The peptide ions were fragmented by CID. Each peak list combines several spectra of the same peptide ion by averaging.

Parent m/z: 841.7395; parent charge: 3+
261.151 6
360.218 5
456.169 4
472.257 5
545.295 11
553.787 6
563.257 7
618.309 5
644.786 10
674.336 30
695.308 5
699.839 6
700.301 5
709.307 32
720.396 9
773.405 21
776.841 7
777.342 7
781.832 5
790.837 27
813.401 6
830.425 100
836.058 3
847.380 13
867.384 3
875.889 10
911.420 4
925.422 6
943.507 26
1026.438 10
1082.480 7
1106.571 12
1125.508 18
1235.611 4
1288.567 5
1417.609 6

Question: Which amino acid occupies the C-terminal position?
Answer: Lysine [K].

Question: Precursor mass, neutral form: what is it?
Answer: From (m/z − 1.00728) × 3 we get 2522.197 Da.

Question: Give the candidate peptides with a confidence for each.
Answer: SVHPVFEDDVYEYLGVENAVNK
Reliability: 99%

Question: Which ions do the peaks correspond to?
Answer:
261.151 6 y2
360.218 5 y3
456.169 4 internal-YEY
472.257 5 y9++
545.295 11 y5
553.787 6 y10++
563.257 7 b10++
618.309 5 y11++
644.786 10 b11++
674.336 30 y6
695.308 5 ?
699.839 6 y12++
700.301 5 b12-H2O++
709.307 32 b12++
720.396 9 ?
773.405 21 y7
776.841 7 ?
777.342 7 ?
781.832 5 b13-H2O++
790.837 27 b13++
813.401 6 y8-NH3
830.425 100 y8
836.058 3 p-NH3+++
847.380 13 b14++
867.384 3 ?
875.889 10 b15++
911.420 4 b8
925.422 6 b16++
943.507 26 y9
1026.438 10 b9
1082.480 7 b19++
1106.571 12 y10
1125.508 18 b10
1235.611 4 y11
1288.567 5 b11
1417.609 6 b12

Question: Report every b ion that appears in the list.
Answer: b8, b9, b10, b11, b12, b13, b14, b15, b16 and b19.

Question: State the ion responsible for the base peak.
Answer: For m/z 830.425, the assignment is y8: the last 8 residues (GVENAVNK), charge 1+.

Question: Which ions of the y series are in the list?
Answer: y2, y3, y5, y6, y7, y8, y9, y10, y11 and y12.